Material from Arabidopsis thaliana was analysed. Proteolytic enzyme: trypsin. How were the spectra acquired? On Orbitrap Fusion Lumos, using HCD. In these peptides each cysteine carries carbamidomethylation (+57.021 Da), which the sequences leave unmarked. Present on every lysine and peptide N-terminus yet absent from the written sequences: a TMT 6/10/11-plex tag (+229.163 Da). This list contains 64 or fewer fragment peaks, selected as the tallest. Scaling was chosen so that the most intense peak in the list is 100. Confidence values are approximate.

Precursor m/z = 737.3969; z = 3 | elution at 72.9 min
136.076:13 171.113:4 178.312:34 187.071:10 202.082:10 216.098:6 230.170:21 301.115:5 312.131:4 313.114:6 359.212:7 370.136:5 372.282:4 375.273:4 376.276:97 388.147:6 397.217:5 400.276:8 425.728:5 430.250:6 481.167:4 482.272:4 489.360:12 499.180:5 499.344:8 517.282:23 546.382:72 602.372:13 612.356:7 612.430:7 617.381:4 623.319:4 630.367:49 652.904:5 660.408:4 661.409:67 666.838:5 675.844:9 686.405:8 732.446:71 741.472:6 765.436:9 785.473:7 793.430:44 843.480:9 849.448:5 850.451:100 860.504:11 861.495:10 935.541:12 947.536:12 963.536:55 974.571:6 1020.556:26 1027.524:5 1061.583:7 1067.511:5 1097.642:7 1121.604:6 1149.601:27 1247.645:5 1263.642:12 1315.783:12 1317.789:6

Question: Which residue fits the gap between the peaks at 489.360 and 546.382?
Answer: Measured gap 57.022 versus residue mass 57.021: a match to glycine (G).

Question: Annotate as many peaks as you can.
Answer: 850.451 (b6); 376.276 (y1); 546.382 (y3); 732.446 (y5); 661.409 (y4); 963.536 (b7); 630.367 (b4); 793.430 (b5); 1149.601 (b9); 1020.556 (b8); 517.282 (b3); 230.170 (cleaved tag); 602.372 (a4); 136.076 (imm(Y)); 489.360 (y2); 947.536 (y7); 1263.642 (b10); 935.541 (a7); 860.504 (y6); 202.082 (internal-NS); 187.071 (internal-GE); 765.436 (a5); 843.480 (y6-NH3); 1061.583 (y8); 359.212 (b1); 612.356 (b4-H2O); 388.147 (internal-GENS); 1121.604 (a9); 216.098 (internal-SQ); 430.250 (b2); 1247.645 (y10); 301.115 (internal-GEN); 171.113 (internal-GL)

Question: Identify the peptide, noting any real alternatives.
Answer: EASLYGLGENSQAN[Deamidated]GIK
P(correct): 0.99